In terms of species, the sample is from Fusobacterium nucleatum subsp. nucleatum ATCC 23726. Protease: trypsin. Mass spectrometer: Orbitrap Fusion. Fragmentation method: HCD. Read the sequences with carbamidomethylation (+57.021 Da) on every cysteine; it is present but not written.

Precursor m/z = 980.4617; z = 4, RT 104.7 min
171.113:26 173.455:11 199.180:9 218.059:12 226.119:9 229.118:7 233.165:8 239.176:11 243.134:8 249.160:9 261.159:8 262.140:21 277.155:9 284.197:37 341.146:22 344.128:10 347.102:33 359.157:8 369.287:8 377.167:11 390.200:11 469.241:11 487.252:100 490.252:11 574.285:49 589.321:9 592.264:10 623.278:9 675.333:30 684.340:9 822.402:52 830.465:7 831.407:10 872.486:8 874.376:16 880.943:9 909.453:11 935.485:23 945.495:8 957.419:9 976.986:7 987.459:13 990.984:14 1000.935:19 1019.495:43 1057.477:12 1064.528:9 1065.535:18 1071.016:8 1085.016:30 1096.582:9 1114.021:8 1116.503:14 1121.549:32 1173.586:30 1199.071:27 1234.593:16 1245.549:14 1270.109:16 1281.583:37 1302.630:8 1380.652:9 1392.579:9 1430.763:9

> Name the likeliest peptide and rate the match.
VALISGGGSGHEPAHAGYVGYGMLDAAVCGEIFTSPGADK
ID confidence: 90%

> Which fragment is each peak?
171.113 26 b2
173.455 11 ?
199.180 9 ?
218.059 12 CG internal
226.119 9 PGA internal
229.118 7 LD internal
233.165 8 IF-CO internal
239.176 11 ?
243.134 8 EI internal
249.160 9 ?
261.159 8 IF internal
262.140 21 y2
277.155 9 ?
284.197 37 b3
341.146 22 PGAD internal
344.128 10 ?
347.102 33 CGE internal
359.157 8 ?
369.287 8 ?
377.167 11 ?
390.200 11 y4
469.241 11 y5-H2O
487.252 100 y5
490.252 11 ?
574.285 49 y6
589.321 9 ?
592.264 10 ?
623.278 9 ?
675.333 30 y7
684.340 9 ?
822.402 52 y8
830.465 7 ?
831.407 10 b18²⁺
872.486 8 ?
874.376 16 ?
880.943 9 b19²⁺
909.453 11 b20²⁺
935.485 23 y9
945.495 8 ?
957.419 9 ?
976.986 7 ?
987.459 13 ?
990.984 14 b21²⁺
1000.935 19 ?
1019.495 43 b22²⁺
1057.477 12 ?
1064.528 9 y10
1065.535 18 b12
1071.016 8 ?
1085.016 30 b23²⁺
1096.582 9 ?
1114.021 8 ?
1116.503 14 ?
1121.549 32 y11
1173.586 30 ?
1199.071 27 b25²⁺
1234.593 16 b26²⁺
1245.549 14 ?
1270.109 16 b27²⁺
1281.583 37 y12
1302.630 8 ?
1380.652 9 y13
1392.579 9 ?
1430.763 9 ?
Likely interfering peptide: MENLRDDIEEM(+15.99)IEEPMDIQVIDDK, charge 3, m/z 979.44; its peaks: 377.167: y3, 490.252: y4, 589.321: y5, 830.465: y7, 874.376: b7, 945.495: y8, 987.459: b8, 1116.503: b9, 1173.586: y10, 1245.549: b10, 1302.630: y11, 1392.579: b11